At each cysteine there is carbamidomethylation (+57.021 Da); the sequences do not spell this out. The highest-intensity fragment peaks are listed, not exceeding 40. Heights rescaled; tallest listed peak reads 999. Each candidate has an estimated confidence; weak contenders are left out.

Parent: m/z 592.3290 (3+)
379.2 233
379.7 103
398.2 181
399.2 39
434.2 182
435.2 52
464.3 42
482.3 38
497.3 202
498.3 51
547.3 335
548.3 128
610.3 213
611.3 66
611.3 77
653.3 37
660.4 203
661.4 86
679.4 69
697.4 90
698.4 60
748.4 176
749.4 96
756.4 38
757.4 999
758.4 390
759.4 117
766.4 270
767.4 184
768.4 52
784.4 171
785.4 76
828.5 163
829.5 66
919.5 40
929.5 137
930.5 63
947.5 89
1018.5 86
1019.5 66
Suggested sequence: IHFVLSSYAPIISAEK
Reliability: 99%
Next best: nothing close
Elemental formula: C84H131N19O23 | Precursor mass error: -0.8 ppm | Intensity explained: 82% | Bonds covered: 10 of 15 | Order not shown by the fragments: I1-F3, S13-K16
Marked peaks:
379.2 233 y7++
379.7 103 ?
398.2 181 b3
399.2 39 b3 isotope
434.2 182 y4
435.2 52 y4 isotope
464.3 42 ?
482.3 38 ?
497.3 202 b4
498.3 51 b4 isotope
547.3 335 y5
548.3 128 y5 isotope
610.3 213 b5
611.3 66 b5 isotope
611.3 77 ?
653.3 37 ?
660.4 203 y6
661.4 86 y6 isotope
679.4 69 b6-H2O
697.4 90 b6
698.4 60 ?
748.4 176 ?
749.4 96 ?
756.4 38 a7
757.4 999 y7
758.4 390 y7 isotope
759.4 117 ?
766.4 270 b7-H2O
767.4 184 ?
768.4 52 ?
784.4 171 b7
785.4 76 b7 isotope
828.5 163 y8
829.5 66 y8 isotope
919.5 40 ?
929.5 137 b8-H2O
930.5 63 b8-H2O isotope
947.5 89 b8
1018.5 86 b9
1019.5 66 b9 isotope

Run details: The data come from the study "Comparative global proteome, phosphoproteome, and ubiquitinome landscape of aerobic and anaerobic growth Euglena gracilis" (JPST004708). The sample was prepared from Euglena gracilis. The sample: strain: NIES-48; material: cells; treatment: aerobic; medium: nitrogen-free modified Cramer-Myers medium pH 3.5; extract: K-epsilon-GG ubiquitin remnant peptide enrichment; method: timsTOF HT, 60 min gradient, DDA. Protease used: trypsin. Fragments were measured at unit resolution, so match them within 0.5 m/z.